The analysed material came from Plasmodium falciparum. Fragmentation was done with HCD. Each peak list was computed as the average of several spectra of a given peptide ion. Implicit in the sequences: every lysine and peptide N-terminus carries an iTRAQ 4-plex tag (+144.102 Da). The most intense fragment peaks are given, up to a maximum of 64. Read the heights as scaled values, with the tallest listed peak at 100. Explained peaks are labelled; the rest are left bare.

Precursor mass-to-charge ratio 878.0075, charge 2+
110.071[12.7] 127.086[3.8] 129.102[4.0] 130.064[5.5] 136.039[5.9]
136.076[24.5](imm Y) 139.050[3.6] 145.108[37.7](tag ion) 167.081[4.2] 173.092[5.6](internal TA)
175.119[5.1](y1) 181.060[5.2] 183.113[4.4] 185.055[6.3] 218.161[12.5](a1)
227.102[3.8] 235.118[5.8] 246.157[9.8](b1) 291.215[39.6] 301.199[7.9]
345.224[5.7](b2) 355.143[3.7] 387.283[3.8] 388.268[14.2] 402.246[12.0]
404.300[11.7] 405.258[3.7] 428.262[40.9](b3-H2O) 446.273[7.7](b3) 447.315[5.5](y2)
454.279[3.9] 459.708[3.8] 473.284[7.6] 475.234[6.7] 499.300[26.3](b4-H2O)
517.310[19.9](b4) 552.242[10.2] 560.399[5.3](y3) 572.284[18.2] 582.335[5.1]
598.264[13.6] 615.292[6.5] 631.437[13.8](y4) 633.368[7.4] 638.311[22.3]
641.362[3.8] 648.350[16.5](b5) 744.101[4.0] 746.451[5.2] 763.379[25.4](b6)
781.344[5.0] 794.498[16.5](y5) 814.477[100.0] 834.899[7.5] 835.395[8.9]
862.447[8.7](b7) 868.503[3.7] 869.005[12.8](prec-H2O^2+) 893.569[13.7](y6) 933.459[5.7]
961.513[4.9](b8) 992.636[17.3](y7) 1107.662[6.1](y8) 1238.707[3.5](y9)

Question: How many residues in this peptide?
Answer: A total of 13 residues.

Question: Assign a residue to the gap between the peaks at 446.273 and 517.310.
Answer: The separation is 71.037, consistent with alanine (A) at residue mass 71.037.

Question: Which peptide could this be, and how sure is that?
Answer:
- TVTAMDVVYALKR | very strong